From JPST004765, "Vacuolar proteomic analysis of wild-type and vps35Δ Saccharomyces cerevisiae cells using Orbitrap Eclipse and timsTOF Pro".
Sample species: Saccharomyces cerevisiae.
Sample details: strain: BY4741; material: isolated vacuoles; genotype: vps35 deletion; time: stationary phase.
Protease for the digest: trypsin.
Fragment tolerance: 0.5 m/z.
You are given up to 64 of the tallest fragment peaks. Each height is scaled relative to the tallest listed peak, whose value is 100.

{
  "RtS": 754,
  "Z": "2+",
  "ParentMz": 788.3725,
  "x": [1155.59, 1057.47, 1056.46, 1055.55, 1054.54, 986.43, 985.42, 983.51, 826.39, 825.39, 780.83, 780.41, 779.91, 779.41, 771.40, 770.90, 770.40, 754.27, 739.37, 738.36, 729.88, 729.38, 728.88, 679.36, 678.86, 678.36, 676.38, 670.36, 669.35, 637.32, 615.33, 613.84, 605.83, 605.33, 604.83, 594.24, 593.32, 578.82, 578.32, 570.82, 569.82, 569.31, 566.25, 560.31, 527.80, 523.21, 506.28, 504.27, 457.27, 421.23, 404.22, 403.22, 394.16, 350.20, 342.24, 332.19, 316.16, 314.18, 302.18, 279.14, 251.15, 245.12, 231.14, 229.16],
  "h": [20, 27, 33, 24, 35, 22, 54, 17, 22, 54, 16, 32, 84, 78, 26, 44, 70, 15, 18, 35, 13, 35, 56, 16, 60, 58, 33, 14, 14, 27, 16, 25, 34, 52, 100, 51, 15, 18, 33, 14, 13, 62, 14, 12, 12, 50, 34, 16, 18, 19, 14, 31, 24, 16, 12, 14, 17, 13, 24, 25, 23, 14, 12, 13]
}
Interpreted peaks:
350.20: y3+
421.23: y4+
593.32: y6+
560.31: y11++
229.16: b2+
342.24: b3+
457.27: b4+
983.51: b9+
1054.54: b10+
1155.59: b11+
578.32: b11++
678.36: b13++
728.88: b14++
332.19: y3-H2O+
504.27: y5-H2O+
314.18: a3+
1055.55: b10+ M+1
Best candidate: DLIDKPDDAATAETT 99%
Mods: none
Formula: C65H106N16O29
Calculated monoisotopic mass: 1574.7312 Da
Precursor error: -0.5 ppm
Intensity explained: 20%
Backbone bonds with an ion: 9 of 14
Observed mass: 1574.730 Da
Order not shown by the fragments: D1-L2, K5-A9